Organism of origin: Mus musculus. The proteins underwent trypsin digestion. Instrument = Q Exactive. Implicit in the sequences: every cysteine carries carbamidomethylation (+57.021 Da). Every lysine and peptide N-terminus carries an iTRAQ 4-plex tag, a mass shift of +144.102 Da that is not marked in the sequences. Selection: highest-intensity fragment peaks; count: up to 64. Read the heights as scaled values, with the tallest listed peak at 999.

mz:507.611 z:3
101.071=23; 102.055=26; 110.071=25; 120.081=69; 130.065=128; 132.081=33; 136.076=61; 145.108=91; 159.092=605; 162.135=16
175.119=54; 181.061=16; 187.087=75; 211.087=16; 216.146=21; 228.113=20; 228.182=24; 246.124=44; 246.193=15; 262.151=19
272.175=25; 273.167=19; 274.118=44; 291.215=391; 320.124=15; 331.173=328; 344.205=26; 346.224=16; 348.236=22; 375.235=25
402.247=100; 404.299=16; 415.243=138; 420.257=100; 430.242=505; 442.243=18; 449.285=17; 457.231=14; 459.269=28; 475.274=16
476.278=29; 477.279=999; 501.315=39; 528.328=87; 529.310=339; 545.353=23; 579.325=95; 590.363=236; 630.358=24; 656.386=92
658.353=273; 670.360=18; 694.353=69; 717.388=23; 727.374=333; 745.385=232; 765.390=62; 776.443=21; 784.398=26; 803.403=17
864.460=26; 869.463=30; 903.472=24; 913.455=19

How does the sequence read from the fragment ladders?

Precursor at m/z 507.611 and 3+, hence neutral mass 1519.811 Da.

Starting from water plus a proton (19.018), the y series reads from the C-terminus:
y1 291.215: +272.197 = K(+144.10)
y2 420.257: +129.042 = E
y3 477.279: +57.022 = G
y4 590.363: +113.084 = L/I
y5 776.443: +186.080 = W
What is left from the last y ion to MH+: 744.38 = an unread stretch

Starting from a proton (1.007), the b series reads from the N-terminus:
b1 216.146: +215.139 = A with the terminal +144.10
b2 331.173: +115.027 = D
b3 430.242: +99.069 = V
b4 529.310: +99.068 = V
b5 658.353: +129.043 = E
b6 745.385: +87.032 = S

The matched sequence, ADVVESWIGEK, has a theoretical mass of 1519.813 Da. Telling L from I takes more than these masses.

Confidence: 99%
Identified fragments: y3 = 477.28; immonium W = 159.09; b3 = 430.24; y1 = 291.22; b4 = 529.31; b6-H2O = 727.37; b2 = 331.17; b5 = 658.35; y4 = 590.36; b6 = 745.39; a3 = 402.25; y2 = 420.26; whole tag = 145.11; internal SW = 274.12; internal SW-CO = 246.12; a4 = 501.32; y3-H2O = 459.27; immonium E = 102.06; a5 = 630.36; a6 = 717.39; y5 = 776.44; b1 = 216.15; b7-H2O = 913.46